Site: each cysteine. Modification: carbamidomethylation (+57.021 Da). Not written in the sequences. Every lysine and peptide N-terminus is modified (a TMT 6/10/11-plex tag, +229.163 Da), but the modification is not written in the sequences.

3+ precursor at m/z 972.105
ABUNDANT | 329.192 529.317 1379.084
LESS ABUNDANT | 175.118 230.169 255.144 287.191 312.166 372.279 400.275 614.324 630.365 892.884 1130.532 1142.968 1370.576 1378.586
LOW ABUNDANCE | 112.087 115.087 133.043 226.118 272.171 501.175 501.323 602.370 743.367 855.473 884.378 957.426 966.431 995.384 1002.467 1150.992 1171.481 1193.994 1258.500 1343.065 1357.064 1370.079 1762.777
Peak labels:
ion	m/z
immonium R-NH3	112.09
immonium C(cam)	133.04
y1	175.12
internal PQ	226.12
whole tag	230.17
y2-NH3	255.14
y2	272.17
b1	287.19
y3-NH3	312.17
y3	329.19
a2	372.28
b2	400.28
a3	501.32
b3	529.32
a4	602.37
y6	614.32
b4	630.37
y7	743.37
b6	855.47
precursor-NH3³⁺	966.43
y9	1002.47
y20²⁺	1142.97
y16	1762.78
Suggested sequence: GIETPQCDQSTGQCVCVEGVEGPR + a sodium ion in place of a proton (+21.982 Da) (site open), probability 90%
Neutral mass: 2913.293 Da

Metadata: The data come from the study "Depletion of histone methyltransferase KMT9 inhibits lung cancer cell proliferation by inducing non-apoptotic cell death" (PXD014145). Source organism: Homo sapiens. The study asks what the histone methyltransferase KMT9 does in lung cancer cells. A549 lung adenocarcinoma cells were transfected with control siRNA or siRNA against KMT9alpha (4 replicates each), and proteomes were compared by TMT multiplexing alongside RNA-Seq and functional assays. enzyme=trypsin. Recorded with HCD fragmentation (instrument: Q Exactive).